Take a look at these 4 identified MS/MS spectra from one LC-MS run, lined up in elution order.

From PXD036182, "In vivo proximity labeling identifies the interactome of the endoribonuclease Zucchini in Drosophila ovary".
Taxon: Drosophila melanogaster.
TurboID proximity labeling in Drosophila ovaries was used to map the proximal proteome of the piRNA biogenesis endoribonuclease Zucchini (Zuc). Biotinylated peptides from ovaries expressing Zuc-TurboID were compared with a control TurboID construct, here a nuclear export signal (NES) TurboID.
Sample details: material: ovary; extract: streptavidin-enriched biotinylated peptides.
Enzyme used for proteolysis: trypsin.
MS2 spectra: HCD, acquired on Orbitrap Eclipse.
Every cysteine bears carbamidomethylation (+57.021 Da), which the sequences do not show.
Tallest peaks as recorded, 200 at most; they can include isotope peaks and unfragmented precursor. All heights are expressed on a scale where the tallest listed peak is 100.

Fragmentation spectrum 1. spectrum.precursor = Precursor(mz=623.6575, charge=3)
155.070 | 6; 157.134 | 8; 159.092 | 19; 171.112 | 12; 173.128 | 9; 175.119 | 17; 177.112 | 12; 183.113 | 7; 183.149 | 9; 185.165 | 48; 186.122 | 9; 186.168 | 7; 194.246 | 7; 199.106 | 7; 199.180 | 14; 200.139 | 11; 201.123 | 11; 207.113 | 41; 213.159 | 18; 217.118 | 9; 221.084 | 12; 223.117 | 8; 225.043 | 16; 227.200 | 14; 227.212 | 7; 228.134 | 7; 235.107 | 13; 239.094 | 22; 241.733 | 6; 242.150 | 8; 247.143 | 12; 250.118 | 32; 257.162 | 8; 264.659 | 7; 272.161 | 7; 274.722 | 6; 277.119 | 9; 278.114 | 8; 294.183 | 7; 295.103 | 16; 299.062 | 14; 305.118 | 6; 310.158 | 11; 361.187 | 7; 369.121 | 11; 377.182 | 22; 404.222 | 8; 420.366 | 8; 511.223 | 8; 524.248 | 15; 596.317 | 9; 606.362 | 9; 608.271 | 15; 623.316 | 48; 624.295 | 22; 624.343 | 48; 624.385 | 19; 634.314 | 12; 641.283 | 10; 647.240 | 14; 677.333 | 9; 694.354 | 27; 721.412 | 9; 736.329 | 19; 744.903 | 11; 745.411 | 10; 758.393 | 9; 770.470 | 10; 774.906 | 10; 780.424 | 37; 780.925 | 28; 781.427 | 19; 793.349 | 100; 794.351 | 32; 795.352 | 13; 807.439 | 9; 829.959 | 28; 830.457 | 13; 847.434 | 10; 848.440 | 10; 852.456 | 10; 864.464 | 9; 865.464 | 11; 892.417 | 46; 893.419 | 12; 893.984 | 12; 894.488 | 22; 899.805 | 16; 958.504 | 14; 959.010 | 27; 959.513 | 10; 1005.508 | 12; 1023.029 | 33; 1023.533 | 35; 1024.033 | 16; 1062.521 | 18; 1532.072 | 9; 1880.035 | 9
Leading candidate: NYVFVAIGIVGGACSDVK (confidence 0.99)
Marked peaks: 242.150 is int AIG, 250.118 is a2, 278.114 is b2, 377.182 is b3, 524.248 is b4, 608.271 is y5, 677.333 is b6-NH3, 694.354 is b6, 736.329 is y7, 793.349 is y8, 794.351 is y8 iso1, 795.352 is y8 iso2, 807.439 is b7, 847.434 is b8-NH3, 848.440 is b8-NH3 iso1, 864.464 is b8, 892.417 is y9, 893.419 is y9 iso1, 1005.508 is y10, 1062.521 is y11

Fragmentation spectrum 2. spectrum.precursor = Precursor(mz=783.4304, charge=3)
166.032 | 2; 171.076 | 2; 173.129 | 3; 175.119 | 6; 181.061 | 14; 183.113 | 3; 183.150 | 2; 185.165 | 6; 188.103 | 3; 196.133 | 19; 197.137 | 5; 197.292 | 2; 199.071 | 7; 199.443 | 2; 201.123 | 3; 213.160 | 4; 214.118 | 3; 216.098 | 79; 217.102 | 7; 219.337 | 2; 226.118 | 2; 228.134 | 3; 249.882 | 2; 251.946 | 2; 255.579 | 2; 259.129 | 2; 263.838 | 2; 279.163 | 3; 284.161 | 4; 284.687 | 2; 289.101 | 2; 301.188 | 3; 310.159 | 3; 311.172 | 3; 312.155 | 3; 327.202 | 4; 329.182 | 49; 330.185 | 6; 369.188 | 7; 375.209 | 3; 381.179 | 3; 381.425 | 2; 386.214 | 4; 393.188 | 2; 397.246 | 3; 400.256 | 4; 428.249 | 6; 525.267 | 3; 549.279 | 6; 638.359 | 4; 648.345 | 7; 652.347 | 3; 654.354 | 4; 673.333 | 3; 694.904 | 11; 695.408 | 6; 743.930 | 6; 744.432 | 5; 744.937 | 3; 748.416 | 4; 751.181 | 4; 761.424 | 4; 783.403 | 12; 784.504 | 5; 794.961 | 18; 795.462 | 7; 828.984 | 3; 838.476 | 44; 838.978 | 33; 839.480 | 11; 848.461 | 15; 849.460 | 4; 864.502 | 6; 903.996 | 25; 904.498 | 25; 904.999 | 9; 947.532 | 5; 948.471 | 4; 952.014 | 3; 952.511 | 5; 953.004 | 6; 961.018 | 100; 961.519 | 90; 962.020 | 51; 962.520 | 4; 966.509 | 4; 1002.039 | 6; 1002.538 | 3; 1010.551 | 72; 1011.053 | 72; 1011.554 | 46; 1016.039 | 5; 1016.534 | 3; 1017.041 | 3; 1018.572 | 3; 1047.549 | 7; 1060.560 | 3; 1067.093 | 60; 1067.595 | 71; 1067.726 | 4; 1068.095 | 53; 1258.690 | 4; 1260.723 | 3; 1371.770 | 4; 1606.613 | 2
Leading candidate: SQLVNMSTVLTRAVSIVYPNR (confidence 0.99)
Marked peaks: 173.129 is int TV-CO, 175.119 is y1, 183.113 is int TV-H2O, 185.165 is int LV-CO, 188.103 is a2, 199.071 is b2-NH3, 201.123 is int TV, 213.160 is int LV, 214.118 is int VN, 216.098 is b2, 217.102 is b2 iso1, 301.188 is a3, 311.172 is b3-H2O, 312.155 is b3-NH3, 327.202 is int LVN, 329.182 is b3, 330.185 is b3 iso1, 369.188 is y3-NH3, 386.214 is y3, 400.256 is a4, 428.249 is b4, 525.267 is b5-NH3, 549.279 is y4, 638.359 is y11 2+, 648.345 is y5, 673.333 is b6, 694.904 is y12 2+, 695.408 is y12 2+ iso1, 761.424 is y6, 794.961 is y14 2+, 795.462 is y14 2+ iso1, 838.476 is y15 2+, 838.978 is y15 2+ iso1, 839.480 is y15 2+ iso2, 848.461 is y7, 849.460 is y7 iso1, 903.996 is y16 2+, 904.498 is y16 2+ iso1, 904.999 is y16 2+ iso2, 947.532 is y8, 952.014 is y17-H2O 2+, 952.511 is y17-NH3 2+, 961.018 is y17 2+, 961.519 is y17 2+ iso1, 962.020 is y17 2+ iso2, 962.520 is y17 2+ iso3, 1002.039 is y18-NH3 2+, 1002.538 is y18-NH3 2+ iso1, 1010.551 is y18 2+, 1011.053 is y18 2+ iso1, 1011.554 is y18 2+ iso2, 1018.572 is y9, 1067.093 is y19 2+, 1067.595 is y19 2+ iso1, 1068.095 is y19 2+ iso2, 1258.690 is y11-NH3, 1371.770 is y12-NH3

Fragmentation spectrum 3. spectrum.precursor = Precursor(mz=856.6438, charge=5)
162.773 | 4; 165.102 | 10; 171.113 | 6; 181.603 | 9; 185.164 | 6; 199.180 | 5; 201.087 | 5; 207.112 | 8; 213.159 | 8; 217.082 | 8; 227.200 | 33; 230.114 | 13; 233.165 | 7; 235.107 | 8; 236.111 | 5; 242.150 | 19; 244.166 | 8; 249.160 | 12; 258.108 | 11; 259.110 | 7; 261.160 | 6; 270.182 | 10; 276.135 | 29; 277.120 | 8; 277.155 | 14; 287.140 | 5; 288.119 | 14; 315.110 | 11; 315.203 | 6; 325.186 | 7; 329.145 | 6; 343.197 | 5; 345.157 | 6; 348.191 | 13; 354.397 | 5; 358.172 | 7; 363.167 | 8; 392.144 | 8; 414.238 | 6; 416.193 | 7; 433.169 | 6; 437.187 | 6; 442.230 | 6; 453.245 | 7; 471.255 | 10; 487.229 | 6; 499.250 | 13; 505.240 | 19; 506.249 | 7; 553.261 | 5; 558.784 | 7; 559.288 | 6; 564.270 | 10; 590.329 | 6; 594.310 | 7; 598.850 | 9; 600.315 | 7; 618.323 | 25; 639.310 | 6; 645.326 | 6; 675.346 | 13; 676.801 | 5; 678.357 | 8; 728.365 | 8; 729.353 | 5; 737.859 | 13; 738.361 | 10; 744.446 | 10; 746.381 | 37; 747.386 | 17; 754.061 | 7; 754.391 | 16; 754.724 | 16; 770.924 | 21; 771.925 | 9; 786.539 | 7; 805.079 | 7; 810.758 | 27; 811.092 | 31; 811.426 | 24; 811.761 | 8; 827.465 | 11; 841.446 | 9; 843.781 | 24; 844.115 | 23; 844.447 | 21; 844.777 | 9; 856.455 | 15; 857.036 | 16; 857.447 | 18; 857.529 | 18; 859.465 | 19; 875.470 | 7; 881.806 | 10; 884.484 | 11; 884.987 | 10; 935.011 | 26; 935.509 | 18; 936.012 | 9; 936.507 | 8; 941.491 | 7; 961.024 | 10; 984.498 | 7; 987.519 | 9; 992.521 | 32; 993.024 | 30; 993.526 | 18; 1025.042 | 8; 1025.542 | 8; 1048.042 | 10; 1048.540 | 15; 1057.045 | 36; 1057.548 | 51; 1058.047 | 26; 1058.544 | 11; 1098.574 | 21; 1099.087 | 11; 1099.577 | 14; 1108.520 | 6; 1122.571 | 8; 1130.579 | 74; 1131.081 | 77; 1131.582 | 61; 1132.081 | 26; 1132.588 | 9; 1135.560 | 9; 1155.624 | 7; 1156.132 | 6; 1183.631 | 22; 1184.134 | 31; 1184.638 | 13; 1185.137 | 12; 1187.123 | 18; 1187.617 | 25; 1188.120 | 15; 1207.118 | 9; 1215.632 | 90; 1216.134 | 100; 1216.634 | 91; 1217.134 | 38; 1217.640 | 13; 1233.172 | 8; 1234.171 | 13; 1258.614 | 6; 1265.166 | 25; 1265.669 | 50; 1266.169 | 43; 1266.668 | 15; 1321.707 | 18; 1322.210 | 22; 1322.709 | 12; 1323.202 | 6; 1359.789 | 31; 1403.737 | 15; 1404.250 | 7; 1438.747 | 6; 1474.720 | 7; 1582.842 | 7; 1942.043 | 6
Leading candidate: FQSAAIGALQEASEAYLVGLFEDTNLCAIHAKRVTIM(+15.99)PK (confidence 0.99)
Marked peaks: 171.113 is int IG, 185.164 is int LV-CO, 201.087 is int EA, 207.112 is int AY-CO, 213.159 is int LV, 217.082 is int SE, 230.114 is int SAA, 233.165 is int LF-CO, 235.107 is int AY, 242.150 is int LQ, 244.166 is y2, 249.160 is int YL-CO, 258.108 is int QE, 261.160 is int LF, 270.182 is int LVG, 276.135 is b2, 277.120 is int FE, 277.155 is int YL, 288.119 is int EAS, 329.145 is int QEA, 343.197 is int SAAI, 345.157 is b3-H2O, 348.191 is int AYL, 358.172 is int QSAA, 363.167 is b3, 392.144 is int FED, 416.193 is b4-H2O, 442.230 is int ALQE, 487.229 is b5-H2O, 505.240 is b5, 590.329 is a6, 598.850 is y10 2+, 600.315 is b6-H2O, 618.323 is b6, 675.346 is b7, 728.365 is b8-H2O, 729.353 is b8-NH3, 746.381 is b8, 747.386 is b8 iso1, 754.061 is y19 3+, 754.391 is y19 3+ iso1, 754.724 is y19 3+ iso2, 770.924 is y13 2+, 810.758 is y21 3+, 811.092 is y21 3+ iso1, 811.426 is y21 3+ iso2, 811.761 is y21 3+ iso3, 827.465 is y14 2+, 841.446 is b9-H2O, 843.781 is y22 3+, 844.115 is y22 3+ iso1, 844.447 is y22 3+ iso2, 844.777 is y22 3+ iso3, 859.465 is b9, 884.484 is y15 2+, 884.987 is y15 2+ iso1, 935.011 is y16 2+, 935.509 is y16 2+ iso1, 936.012 is y16 2+ iso2, 936.507 is y16 2+ iso3, 987.519 is b10, 992.521 is y17 2+, 993.024 is y17 2+ iso1, 993.526 is y17 2+ iso2, 1025.042 is y18-CH4SO 2+, 1025.542 is y18-CH4SO 2+ iso1, 1048.042 is y18-H2O 2+, 1048.540 is y18-NH3 2+, 1057.045 is y18 2+, 1057.548 is y18 2+ iso1, 1058.047 is y18 2+ iso2, 1058.544 is y18 2+ iso3, 1098.574 is y19-CH4SO 2+, 1130.579 is y19 2+, 1131.081 is y19 2+ iso1, 1131.582 is y19 2+ iso2, 1132.081 is y19 2+ iso3, 1183.631 is y21-CH4SO 2+, 1184.134 is y21-CH4SO 2+ iso1, 1184.638 is y21-CH4SO 2+ iso2, 1185.137 is y21-CH4SO 2+ iso3, 1187.123 is y20 2+, 1187.617 is y20 2+ iso1, 1188.120 is y20 2+ iso2, 1207.118 is y21-NH3 2+, 1215.632 is y21 2+, 1216.134 is y21 2+ iso1, 1216.634 is y21 2+ iso2, 1217.134 is y21 2+ iso3, 1233.172 is y22-CH4SO 2+, 1265.166 is y22 2+, 1265.669 is y22 2+ iso1, 1266.169 is y22 2+ iso2, 1266.668 is y22 2+ iso3, 1321.707 is y23 2+, 1322.210 is y23 2+ iso1, 1322.709 is y23 2+ iso2, 1323.202 is y23 2+ iso3, 1438.747 is y25 2+, 1474.720 is b15

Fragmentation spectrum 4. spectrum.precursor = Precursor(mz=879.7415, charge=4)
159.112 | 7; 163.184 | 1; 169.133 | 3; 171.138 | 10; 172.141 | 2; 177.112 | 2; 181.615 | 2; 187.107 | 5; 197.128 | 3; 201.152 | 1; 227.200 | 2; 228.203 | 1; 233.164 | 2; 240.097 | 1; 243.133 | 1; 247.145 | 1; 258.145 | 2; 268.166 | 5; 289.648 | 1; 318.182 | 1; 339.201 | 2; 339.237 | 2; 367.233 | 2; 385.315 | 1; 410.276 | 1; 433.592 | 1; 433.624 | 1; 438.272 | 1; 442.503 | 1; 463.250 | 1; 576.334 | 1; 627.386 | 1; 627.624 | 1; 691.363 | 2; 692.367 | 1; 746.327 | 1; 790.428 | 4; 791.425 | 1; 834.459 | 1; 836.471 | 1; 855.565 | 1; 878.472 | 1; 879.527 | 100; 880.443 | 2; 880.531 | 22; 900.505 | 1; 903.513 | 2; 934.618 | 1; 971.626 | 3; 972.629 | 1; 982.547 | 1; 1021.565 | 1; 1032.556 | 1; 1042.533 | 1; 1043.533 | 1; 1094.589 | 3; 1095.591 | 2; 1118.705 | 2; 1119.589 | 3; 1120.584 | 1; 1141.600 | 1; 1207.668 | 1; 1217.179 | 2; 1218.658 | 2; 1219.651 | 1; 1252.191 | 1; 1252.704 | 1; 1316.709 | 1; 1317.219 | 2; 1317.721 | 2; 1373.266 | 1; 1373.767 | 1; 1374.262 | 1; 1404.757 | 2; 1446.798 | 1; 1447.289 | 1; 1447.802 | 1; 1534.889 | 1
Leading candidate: SVAPVAVFIEASETDLKLIKSVVSEIVDLSAASK (confidence 0.90)
Marked peaks: 159.112 is a2, 187.107 is b2, 258.145 is b3, 268.166 is int VAP, 318.182 is int AVF, 339.201 is int APVA, 367.233 is int VAPV, 463.250 is y5, 576.334 is y6, 627.386 is int PVAVFI, 691.363 is y7, 692.367 is y7 iso1, 790.428 is y8, 791.425 is y8 iso1, 903.513 is y9, 1021.565 is y29 3+, 1032.556 is y10, 1119.589 is y11, 1120.584 is y11 iso1, 1207.668 is y23-H2O 2+, 1218.658 is y12, 1219.651 is y12 iso1, 1252.191 is y24 2+, 1252.704 is y24 2+ iso1, 1316.709 is y25 2+, 1317.219 is y25 2+ iso1, 1317.721 is y25 2+ iso2, 1373.266 is y26 2+, 1373.767 is y26 2+ iso1, 1374.262 is y26 2+ iso2, 1404.757 is y14, 1446.798 is y27 2+, 1447.289 is y27 2+ iso1, 1447.802 is y27 2+ iso2